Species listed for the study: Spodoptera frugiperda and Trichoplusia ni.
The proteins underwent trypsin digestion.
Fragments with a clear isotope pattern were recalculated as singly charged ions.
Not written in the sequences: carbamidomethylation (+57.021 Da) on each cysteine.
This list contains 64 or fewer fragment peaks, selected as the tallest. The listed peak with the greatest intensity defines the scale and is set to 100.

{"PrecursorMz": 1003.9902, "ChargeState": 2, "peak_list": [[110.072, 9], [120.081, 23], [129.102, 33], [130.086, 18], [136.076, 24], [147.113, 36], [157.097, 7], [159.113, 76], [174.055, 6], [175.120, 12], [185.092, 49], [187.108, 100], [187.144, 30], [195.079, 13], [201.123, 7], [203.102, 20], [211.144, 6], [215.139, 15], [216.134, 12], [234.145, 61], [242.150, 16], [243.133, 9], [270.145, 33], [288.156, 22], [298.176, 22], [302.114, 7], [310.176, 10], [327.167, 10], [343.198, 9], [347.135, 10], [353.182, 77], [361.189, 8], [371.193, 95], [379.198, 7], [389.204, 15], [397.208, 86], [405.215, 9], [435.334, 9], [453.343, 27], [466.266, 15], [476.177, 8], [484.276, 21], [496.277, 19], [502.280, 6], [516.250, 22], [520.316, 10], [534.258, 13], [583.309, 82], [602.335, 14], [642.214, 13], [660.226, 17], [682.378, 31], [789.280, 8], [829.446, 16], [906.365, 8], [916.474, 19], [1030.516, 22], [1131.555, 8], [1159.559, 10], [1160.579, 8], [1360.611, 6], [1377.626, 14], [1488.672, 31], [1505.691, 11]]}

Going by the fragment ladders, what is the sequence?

For the precursor at m/z 1003.9902 in charge state 2+, the neutral mass is 2005.966 Da.

We read the y series from the C-terminus, starting from water plus a proton (19.018):
y1 147.113: +128.095 = K
y2 234.145: +87.032 = S
y3 397.208: +163.063 = Y
y4 496.277: +99.069 = V
y5 583.309: +87.032 = S
y6 682.378: +99.069 = V
y7 829.446: +147.068 = F
y8 916.474: +87.028 = S
y9 1030.516: +114.042 = N
y10 1159.559: +129.043 = E
y(n) 1377.626: +218.067 = a gap that could be A + M(+15.99), or M + S
y(n) 1505.691: +128.065 = Q
How far from the last y ion to MH+? 501.28 = unidentified residues

The b ions, taken from the N-terminus, build up from a proton (1.007):
b2 187.108: +186.101 = a gap that could be S + V
b3 288.156: +101.048 = T
b4 389.204: +101.048 = T

From b 389.204, y 1505.691 and the neutral mass: 113.09 = L/I

Sequence with mass gaps: <186.101>TTLQ<218.067>ENSFVSVYSK. L stands for leucine or isoleucine, which have the same mass.

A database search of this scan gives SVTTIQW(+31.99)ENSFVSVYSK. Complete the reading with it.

- SV: calculated 186.100, observed 186.101
- W(+31.99): calculated 218.069, observed 218.067
The peptide's calculated mass is 2005.963 Da.

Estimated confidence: 0.90
Marked peaks:
imm. F: 120.081
y1-18: 129.102
y1-17: 130.086
imm. Y: 136.076
y1: 147.113
a2: 159.113
int. TT-18: 185.092
b2: 187.108
int. TI-28: 187.144
int. VT: 201.123
int. TT: 203.102
int. TI: 215.139
y2-18: 216.134
y2: 234.145
int. IQ: 242.150
b3-18: 270.145
b3: 288.156
int. TIQ: 343.198
int. QW(+31.99): 347.135
b4-18: 371.193
y3-18: 379.198
b4: 389.204
y3: 397.208
int. QW(+31.99)E: 476.177
b5-18: 484.276
y4: 496.277
y5: 583.309
y6: 682.378
y7: 829.446
y8: 916.474
y9: 1030.516
y10: 1159.559
y11-17: 1360.611
y11: 1377.626
y12-17: 1488.672
y12: 1505.691